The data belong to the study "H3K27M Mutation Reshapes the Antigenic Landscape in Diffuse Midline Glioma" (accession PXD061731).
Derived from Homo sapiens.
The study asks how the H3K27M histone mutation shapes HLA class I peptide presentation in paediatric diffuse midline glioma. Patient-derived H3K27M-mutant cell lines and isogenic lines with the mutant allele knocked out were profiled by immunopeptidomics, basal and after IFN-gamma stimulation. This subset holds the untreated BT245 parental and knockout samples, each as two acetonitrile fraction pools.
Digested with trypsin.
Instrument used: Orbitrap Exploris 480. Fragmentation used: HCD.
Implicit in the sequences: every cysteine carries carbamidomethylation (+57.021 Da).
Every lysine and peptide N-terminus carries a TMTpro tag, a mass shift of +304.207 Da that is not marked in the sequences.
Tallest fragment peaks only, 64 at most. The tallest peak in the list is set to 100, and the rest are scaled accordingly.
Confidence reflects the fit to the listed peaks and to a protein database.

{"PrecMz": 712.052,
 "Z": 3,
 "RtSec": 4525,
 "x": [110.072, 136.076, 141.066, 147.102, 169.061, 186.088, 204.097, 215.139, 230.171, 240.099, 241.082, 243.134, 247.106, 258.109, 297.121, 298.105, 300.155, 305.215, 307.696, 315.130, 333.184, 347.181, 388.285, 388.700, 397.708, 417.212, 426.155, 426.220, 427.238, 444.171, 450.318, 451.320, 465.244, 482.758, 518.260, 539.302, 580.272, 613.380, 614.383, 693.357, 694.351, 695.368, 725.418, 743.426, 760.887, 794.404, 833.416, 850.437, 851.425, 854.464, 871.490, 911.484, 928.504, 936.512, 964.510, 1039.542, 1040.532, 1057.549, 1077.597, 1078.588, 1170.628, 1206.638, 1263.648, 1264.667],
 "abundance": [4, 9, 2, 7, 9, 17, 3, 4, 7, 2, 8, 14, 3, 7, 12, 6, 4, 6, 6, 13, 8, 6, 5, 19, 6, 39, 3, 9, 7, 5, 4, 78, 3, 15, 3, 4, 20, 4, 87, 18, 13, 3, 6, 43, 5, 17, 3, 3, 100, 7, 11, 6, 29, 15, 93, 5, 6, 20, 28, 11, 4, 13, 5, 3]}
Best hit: CDITGLLEGQEYK
ID confidence: 99%
Alternatives: -
Mods: only the fixed ones; Elemental formula: C81[13C]14H154N18[15N]4O30S; Theoretical neutral mass: 2133.1273 Da; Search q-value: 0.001; Protein match: Titin (TTN, Q8WZ42); Protein's organism: Homo sapiens; Stretches of unproven order: none
Fragment matches: 136.076 imm. Y | 186.088 int. GQ | 215.139 int. IT | 240.099 int. QE-H2O | 243.134 int. LE | 258.109 int. QE | 297.121 int. EGQ-H2O | 300.155 int. LEG | 305.215 intact tag | 307.696 y2²⁺ | 315.130 int. EGQ | 427.238 y4-H2O²⁺ | 444.171 int. EGQE | 451.320 y1 | 465.244 b1 | 580.272 b2 | 614.383 y2 | 693.357 b3 | 694.351 b3 iso1 | 725.418 y3-H2O | 743.426 y3 | 794.404 b4 | 833.416 b5-H2O | 851.425 b5 | 854.464 y4-NH3 | 871.490 y4 | 911.484 y5-NH3 | 928.504 y5 | 936.512 a6 | 964.510 b6 | 1039.542 y6-H2O | 1040.532 y6-NH3 | 1057.549 y6 | 1077.597 b7 | 1078.588 b7 iso1 | 1170.628 y7 | 1206.638 b8 | 1263.648 b9 | 1264.667 b9 iso1